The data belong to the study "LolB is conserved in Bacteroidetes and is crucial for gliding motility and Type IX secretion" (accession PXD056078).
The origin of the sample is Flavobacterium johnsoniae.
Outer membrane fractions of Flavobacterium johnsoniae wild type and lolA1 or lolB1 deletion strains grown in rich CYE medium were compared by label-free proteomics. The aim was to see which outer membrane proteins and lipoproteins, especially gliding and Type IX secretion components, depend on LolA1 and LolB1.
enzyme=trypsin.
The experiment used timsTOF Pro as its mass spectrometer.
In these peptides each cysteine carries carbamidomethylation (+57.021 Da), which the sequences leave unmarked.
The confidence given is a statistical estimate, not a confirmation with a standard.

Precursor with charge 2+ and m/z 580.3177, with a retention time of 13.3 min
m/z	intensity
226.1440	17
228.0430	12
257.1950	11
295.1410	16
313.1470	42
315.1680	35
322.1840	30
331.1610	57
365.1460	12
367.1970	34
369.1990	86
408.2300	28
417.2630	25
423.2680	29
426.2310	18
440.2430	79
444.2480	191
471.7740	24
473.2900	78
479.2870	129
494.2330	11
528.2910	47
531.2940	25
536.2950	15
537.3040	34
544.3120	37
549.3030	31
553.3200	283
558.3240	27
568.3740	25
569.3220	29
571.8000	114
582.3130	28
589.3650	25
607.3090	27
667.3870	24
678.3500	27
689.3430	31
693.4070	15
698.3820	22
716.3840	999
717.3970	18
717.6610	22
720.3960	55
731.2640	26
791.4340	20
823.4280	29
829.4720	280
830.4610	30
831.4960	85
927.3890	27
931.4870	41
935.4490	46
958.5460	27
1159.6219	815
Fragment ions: 313.15 [b(3)-H2O] | 331.16 [b(3)] | 369.20 [y(3)] | 426.23 [b(4)-H2O] | 440.24 [y(4)] | 444.25 [b(4)] | 479.29 [y(8)(2+)] | 528.29 [y(9)-NH3(2+)] | 536.30 [y(5)-NH3] | 553.32 [y(5)] | 571.80 [precursor-NH3(2+)] | 607.31 [b(5)] | 716.38 [y(6)] | 720.40 [b(6)] | 791.43 [b(7)] | 829.47 [y(7)] | 1159.62 [precursor]
Candidate sequences:
#1 SDKIYIAGHR 0.99
Theoretical neutral mass: 1158.6146 Da; Bonds covered: 6 of 9; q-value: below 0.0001; Order not fixed by the main ion series: S1-D2, G8-R10